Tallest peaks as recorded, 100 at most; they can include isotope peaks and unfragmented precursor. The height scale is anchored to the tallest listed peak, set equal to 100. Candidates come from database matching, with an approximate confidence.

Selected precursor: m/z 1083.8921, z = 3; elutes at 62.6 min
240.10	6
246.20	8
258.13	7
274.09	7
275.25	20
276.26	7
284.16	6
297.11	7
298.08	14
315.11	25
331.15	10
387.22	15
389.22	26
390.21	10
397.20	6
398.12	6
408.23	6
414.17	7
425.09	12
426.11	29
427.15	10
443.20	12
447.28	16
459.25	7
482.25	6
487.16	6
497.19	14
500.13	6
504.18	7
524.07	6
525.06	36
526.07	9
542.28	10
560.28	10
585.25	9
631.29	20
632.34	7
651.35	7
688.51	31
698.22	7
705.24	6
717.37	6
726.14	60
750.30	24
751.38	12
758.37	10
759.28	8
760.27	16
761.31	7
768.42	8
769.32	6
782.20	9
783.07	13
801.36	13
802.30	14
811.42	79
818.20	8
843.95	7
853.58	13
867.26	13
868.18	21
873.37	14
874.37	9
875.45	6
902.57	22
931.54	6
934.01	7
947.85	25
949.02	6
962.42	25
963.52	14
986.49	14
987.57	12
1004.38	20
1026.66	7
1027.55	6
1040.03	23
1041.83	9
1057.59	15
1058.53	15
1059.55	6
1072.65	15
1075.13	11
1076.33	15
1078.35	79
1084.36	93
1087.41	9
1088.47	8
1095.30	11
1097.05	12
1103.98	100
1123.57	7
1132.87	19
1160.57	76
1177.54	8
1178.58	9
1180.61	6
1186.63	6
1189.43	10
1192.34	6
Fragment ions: y3 (389.22) | y4 (504.18) | y5 (651.35) | y6 (750.30) | y8 (962.42) | y9 (1076.33) | y10 (1177.54) | y14(2+) (811.42) | y19(2+) (1075.13) | y20(2+) (1103.98) | y21(2+) (1160.57) | b3 (315.11) | b4 (443.20) | b5 (542.28) | b6 (705.24) | b7 (818.20) | b8 (931.54) | b20(2+) (1087.41) | y2-18 (258.13) | y4-17 (487.16) | b3-18 (297.11) | b3-17 (298.08) | b4-18 (425.09) | b4-17 (426.11) | b7-17 (801.36) | y3 13C (390.21) | b4-17 13C (427.15) | y6 13C (751.38)
Interpretation: QGEQVYLLLGAANRDPSIFTNPDVFDITR (prob. 0.99)
PTMs: none; Elemental formula: C145H225N39O46; Monoisotopic mass: 3248.6466 Da; Matched intensity: 36%; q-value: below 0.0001; From protein: Biotin biosynthesis cytochrome P450 (bioI, P53554); Position in protein: 302-330; Species: Bacillus subtilis; Precursor neutral mass: 3248.654 Da; Order not shown by the fragments: Q1-E3, A11-D15, P16-F19, P22-D23, I27-R29

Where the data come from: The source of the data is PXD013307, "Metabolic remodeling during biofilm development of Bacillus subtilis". Organism: Bacillus subtilis subsp. subtilis NCIB 3610 = ATCC 6051 = DSM 10. Experimental condition: strain: NCIB 3610; material: pellicle biofilm cells; time: 32 h. enzyme=trypsin. Fragment ions were generated by HCD. The fragment scans are low resolution (about ±0.5 m/z).